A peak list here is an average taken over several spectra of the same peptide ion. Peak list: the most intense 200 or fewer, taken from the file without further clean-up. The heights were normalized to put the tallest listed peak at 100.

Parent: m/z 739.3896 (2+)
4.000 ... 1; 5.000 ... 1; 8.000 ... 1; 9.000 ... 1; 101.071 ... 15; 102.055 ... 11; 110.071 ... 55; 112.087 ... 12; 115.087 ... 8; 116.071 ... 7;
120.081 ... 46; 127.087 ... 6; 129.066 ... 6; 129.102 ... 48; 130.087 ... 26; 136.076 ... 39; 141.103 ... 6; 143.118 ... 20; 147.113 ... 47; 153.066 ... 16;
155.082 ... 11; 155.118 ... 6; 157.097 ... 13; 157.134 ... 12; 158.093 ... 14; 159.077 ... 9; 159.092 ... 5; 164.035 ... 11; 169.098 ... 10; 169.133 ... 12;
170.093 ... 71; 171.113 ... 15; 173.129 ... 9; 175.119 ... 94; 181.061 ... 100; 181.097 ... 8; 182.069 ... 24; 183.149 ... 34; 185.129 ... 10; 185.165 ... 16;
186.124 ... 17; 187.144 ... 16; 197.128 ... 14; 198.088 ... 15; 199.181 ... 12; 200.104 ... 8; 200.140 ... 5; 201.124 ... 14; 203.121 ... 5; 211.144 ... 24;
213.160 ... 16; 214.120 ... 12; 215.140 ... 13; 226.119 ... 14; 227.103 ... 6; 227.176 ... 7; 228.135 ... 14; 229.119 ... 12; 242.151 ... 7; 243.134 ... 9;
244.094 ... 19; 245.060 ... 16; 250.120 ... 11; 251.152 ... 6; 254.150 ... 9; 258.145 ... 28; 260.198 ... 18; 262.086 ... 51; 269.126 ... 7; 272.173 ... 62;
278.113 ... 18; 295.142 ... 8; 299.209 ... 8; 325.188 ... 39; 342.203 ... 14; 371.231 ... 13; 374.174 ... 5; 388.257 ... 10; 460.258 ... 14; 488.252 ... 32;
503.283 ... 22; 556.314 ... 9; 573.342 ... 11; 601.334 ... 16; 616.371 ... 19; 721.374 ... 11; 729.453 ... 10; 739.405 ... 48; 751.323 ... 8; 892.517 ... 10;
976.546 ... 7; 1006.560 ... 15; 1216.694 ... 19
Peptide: NM[Oxidation]PLNYLIDQLK
Confidence: 99%
Mods: oxidation on M2
Calculated monoisotopic mass: 1476.7647 Da
Fragment ions: 101.071 imm. Q, 129.102 y1-H2O, 130.087 y1-NH3, 136.076 imm. Y, 147.113 y1, 198.088 b2-CH4SO, 245.060 b2-NH3, 260.198 y2, 262.086 b2, 295.142 b3-CH4SO, 371.231 y3-NH3, 388.257 y3, 503.283 y4, 616.371 y5, 729.453 y6, 892.517 y7, 1006.560 y8, 1216.694 y10

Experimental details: Sample species: Escherichia coli. These are HCD spectra.